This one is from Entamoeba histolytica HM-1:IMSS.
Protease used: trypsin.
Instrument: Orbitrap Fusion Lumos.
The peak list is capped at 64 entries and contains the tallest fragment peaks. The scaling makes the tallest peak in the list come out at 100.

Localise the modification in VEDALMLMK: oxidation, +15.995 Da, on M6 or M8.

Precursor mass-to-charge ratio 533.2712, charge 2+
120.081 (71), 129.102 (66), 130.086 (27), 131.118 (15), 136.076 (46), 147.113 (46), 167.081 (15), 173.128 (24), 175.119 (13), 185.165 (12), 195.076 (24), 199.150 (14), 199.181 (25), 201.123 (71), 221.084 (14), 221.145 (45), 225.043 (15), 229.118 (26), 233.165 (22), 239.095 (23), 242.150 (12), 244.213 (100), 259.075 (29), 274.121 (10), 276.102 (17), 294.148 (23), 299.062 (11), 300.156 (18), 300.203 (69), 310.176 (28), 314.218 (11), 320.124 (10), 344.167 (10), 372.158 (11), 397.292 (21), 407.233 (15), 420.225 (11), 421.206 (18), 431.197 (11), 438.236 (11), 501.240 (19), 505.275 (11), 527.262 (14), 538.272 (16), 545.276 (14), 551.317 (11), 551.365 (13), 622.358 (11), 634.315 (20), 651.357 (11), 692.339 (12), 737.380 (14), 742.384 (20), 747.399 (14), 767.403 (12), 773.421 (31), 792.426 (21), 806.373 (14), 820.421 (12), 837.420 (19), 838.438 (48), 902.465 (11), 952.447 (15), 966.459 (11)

Modified at M8: VEDALMLM(ox)K. A modification at M8 accounts for y2 at 294.148 and y3 at 407.233, whereas one at M6 does not.

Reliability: 99%
Matched peaks:
mz,ion
129.102,y1-H2O
130.086,y1-NH3
147.113,y1
201.123,a2
229.118,b2
294.148,y2
407.233,y3
538.272,y4
651.357,y5
773.421,y7-CH4SO
837.420,y7
902.465,y8-CH4SO
966.459,y8